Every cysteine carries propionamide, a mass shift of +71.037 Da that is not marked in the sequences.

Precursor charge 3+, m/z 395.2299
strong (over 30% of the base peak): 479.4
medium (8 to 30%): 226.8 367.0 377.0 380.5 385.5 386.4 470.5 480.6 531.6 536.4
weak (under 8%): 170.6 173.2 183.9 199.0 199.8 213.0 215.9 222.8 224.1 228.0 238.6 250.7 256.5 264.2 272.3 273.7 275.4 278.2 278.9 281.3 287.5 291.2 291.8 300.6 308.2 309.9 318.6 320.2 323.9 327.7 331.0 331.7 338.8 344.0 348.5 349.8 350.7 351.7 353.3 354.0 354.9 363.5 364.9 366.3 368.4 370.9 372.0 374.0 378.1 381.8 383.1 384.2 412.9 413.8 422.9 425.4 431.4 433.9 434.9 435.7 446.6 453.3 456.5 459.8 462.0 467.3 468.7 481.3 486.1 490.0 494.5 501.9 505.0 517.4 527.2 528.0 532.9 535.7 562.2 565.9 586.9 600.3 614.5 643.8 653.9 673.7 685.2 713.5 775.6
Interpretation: LLLDKNTPNR (highly likely)
PTMs: none; Chemical formula: C51H90N16O16; Calculated mass: 1182.6721 Da; Matched intensity: 25%; Precursor neutral mass: 1182.668 Da
Assigned peaks: [(470.5, "y8-H2O^2+"), (479.4, "y8^2+")]

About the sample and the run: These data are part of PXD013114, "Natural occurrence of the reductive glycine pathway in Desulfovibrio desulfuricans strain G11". Species of origin: Desulfovibrio falkowii. Experimental condition: strain: G11 (DSM 7057); material: cells; medium: heterotrophic (acetate/H2/CO2/sulphate); time: late exponential phase. The sample was digested using trypsin. Which instrument and fragmentation? LTQ Orbitrap and CID. The fragment scans are low resolution (about ±0.5 m/z).